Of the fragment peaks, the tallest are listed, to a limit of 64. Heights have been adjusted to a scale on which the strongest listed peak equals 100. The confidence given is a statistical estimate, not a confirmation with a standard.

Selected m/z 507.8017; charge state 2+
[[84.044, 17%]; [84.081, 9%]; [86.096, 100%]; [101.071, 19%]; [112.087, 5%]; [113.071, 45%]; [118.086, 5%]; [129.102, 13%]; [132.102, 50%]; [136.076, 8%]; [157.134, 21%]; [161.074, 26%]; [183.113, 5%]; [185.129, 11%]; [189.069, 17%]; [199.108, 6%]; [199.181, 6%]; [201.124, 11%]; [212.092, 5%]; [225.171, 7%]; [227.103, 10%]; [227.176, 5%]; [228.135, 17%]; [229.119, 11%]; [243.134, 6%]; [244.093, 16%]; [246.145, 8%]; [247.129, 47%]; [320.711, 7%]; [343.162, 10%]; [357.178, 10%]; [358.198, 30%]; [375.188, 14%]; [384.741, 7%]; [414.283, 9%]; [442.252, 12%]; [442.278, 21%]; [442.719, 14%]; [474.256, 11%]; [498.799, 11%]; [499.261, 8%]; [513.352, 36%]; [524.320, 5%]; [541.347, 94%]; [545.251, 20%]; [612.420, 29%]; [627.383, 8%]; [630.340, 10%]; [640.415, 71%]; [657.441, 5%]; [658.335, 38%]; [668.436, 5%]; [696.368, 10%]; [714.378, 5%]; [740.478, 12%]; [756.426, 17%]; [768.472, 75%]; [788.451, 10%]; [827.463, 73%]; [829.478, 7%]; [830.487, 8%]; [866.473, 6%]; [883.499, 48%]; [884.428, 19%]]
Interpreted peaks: 86.10 [imm(L/I)]; 541.35 [b5]; 768.47 [b7]; 640.42 [b6]; 132.10 [y1]; 883.50 [b8]; 247.13 [y2]; 513.35 [a5]; 612.42 [a6]; 442.28 [b4]; 101.07 [imm(Q)]; 84.04 [imm(Q-NH3)]; 228.14 [int. VQ]; 244.09 [int. QD]; 375.19 [y3]; 740.48 [a7]; 442.25 [b8++]; 474.26 [y4]; 229.12 [y2-H2O]; 498.80 [prec-H2O++]; 343.16 [int. VQD]; 357.18 [y3-H2O]; 414.28 [a4]; 320.71 [b6++]; 384.74 [b7++]; 866.47 [b8-NH3]; 112.09 [imm(R-NH3)]; 524.32 [b5-NH3]
ID: RLTAVVQDL [confident]
Modified residues: none
Molecular formula: C44H79N13O14
Monoisotopic mass: 1013.5869 Da
Error: +1.9 ppm
Explained intensity: 60%
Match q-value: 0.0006
Protein: Protein bicaudal D homolog 1 (BICD1, Q96G01)
Position in protein: 132-140
Taxon: Homo sapiens
Probable second peptide in the scan: GMAERIPEL, charge 2, m/z 508.27; its peaks: 189.07 [b2]; 358.20 [y3]; 545.25 [b5]; 627.38 [y5]; 658.34 [b6]; 756.43 [y6]; 827.46 [y7]; 884.43 [b8]

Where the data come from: The sample under study is from Homo sapiens. Conditions of this sample: run type: fraction series; strain: SK-N-MC expressing HLA-A*02:01; material: cells; health: Ewing sarcoma; treatment: interferon gamma; dose: 100 IU/mL; time: 24 h; extract: HLA class I peptides (bb7.2 immunoprecipitation); fraction: 1. The peptides went into the measurement without being digested by a protease. Instrument and fragmentation method: Orbitrap Fusion, HCD.